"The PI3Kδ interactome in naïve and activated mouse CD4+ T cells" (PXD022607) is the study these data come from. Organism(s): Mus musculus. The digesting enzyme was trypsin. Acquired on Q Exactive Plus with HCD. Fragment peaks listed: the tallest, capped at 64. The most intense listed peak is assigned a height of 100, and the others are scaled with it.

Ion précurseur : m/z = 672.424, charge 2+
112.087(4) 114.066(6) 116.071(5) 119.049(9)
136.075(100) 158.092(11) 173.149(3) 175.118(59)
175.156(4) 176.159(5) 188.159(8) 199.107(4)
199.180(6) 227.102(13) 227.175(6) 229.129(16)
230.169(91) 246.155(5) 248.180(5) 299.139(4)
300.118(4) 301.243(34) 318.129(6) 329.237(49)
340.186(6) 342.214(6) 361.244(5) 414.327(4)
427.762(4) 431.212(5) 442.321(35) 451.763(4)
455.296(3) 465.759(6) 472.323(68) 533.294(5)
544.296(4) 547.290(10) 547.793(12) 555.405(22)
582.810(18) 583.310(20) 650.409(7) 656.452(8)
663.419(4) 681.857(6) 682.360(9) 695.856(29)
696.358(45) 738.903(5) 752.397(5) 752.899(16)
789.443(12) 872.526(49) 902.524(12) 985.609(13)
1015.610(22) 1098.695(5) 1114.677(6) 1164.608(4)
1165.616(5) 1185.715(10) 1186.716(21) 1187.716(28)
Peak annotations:
mz,ion
175.12,y_1
246.16,y_2
472.32,y_4
789.44,y_7
902.52,y_8
451.76,y_8^2
1015.61,y_9
329.24,b_1
442.32,b_2
555.41,b_3
656.45,b_4
872.53,b_6
985.61,b_7
1098.70,b_8
158.09,y_1-NH3
229.13,y_2-NH3
342.21,y_3-NH3
455.30,y_4-NH3
301.24,a_1
414.33,a_2
663.42,precursor-H2O^2
199.18,internal-LI-CO
227.18,internal-LI
300.12,internal-TTD-H2O
318.13,internal-TTD
431.21,internal-ITTD
112.09,imm(R-NH3)
230.17,intact tag
Match: (+229.16)-VLITTDLLAR
Conf.: 0.99
Other candidates: n/a
Calculated mass: 1342.8387 Da; Explained intensity: 56%; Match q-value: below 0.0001; Precursor neutral mass: 1342.833 Da